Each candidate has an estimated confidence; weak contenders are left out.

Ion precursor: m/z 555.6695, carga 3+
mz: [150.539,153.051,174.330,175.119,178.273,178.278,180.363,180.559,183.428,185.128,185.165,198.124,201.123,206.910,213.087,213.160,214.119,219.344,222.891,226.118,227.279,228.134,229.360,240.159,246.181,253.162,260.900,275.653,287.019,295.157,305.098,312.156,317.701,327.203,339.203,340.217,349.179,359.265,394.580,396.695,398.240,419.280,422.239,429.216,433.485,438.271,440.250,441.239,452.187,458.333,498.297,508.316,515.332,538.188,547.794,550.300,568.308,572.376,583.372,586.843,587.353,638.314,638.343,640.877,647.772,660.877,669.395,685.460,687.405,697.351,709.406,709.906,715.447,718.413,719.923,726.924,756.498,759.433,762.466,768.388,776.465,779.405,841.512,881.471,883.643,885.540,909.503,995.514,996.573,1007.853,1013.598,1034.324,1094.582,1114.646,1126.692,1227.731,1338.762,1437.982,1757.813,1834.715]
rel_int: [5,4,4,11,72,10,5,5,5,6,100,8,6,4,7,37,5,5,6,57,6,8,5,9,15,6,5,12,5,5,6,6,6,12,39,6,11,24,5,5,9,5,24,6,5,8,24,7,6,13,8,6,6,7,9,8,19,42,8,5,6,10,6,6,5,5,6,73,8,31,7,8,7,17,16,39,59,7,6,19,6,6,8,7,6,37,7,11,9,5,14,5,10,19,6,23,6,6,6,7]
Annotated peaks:
m/z 246.181: y(2) +VK
m/z 359.265: y(3) +I
m/z 458.333: y(4) +V
m/z 572.376: y(5) +N
m/z 685.460: y(6) +I
m/z 756.498: y(7) +A
m/z 885.540: y(8) +E
m/z 1013.598: y(9) +Q
m/z 1114.646: y(10) +T
m/z 1227.731: y(11) +L
m/z 726.924: y(13)++ +PQ
m/z 213.160: b(2) +VI
m/z 438.271: b(4) +PQ
m/z 909.503: b(8)
m/z 996.573: y(9)-NH3
m/z 498.297: y(9)-H2O++
m/z 1338.762: y(12)-NH3
m/z 669.395: y(12)-H2O++
m/z 718.413: y(13)-NH3++
m/z 185.165: a(2)
m/z 185.128: internal AI
m/z 198.124: internal PQ-CO
m/z 214.119: internal NV
m/z 226.118: internal PQ
m/z 228.134: internal IN
m/z 327.203: internal INV
m/z 339.203: internal IPQ
m/z 398.240: internal AINV
m/z 440.250: internal PQLT
m/z 568.308: internal PQLTQ
m/z 697.351: internal PQLTQE
Top hit: VIPQLTQEAINVIVK - near certain, 99%
Molecular formula: C76H133N19O22
Calculated mass: 1663.9873 Da
Precursor error: -0.4 ppm
Share of listed intensity explained: 58%
Backbone bonds with an ion: 11 of 14
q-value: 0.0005
Protein's organism: Saccharomyces cerevisiae
Precursor neutral mass: 1663.987 Da
Residues whose order the peaks leave open: V1-I2, P3-Q4, V14-K15

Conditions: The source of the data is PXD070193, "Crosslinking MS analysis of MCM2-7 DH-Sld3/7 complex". In terms of species, the sample is from Saccharomyces cerevisiae. Sample details: run type: fraction series; material: purified MCM2-7 double hexamer-Sld3/Sld7 protein complex; treatment: BS3 crosslinking; dose: 5 mM BS3; extract: tryptic peptides, size exclusion enriched crosslinked peptides; fraction: SEC fraction 9. Cleavage enzyme: trypsin. Which instrument? Orbitrap Fusion Lumos.